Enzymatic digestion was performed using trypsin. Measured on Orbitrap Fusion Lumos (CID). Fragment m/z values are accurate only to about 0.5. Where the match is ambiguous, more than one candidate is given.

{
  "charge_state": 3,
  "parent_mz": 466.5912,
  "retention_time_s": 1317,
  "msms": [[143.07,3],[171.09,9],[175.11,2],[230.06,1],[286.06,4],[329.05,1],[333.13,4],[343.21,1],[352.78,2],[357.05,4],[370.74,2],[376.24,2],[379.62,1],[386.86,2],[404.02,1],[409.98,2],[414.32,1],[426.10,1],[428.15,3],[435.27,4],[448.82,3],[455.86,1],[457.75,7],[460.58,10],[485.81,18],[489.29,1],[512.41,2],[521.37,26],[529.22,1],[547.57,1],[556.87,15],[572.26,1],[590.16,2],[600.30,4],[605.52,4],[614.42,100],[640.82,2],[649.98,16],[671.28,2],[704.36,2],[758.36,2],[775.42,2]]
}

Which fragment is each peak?
a2+ = 143.07, b2+ = 171.09, b3+ = 286.06, b4+ = 357.05, y1+ = 376.24, b5+ = 428.15, y5++ = 435.27, prec-H2O+++ = 460.58, y6++ = 485.81, y7++ = 521.37, b6+ = 529.22, y8++ = 556.87, y9++ = 614.42, y10++ = 649.98

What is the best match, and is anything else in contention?
VADAATEVQHK[TMT6plex], probability 0.99

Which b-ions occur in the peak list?
b2, b3, b4, b5 and b6.

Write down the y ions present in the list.
y1, y5, y6, y7, y8, y9 and y10.

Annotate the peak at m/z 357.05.
For m/z 357.05, the assignment is b4+: the first 4 residues (VADA), charge 1+.

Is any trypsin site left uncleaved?
No missed cleavages.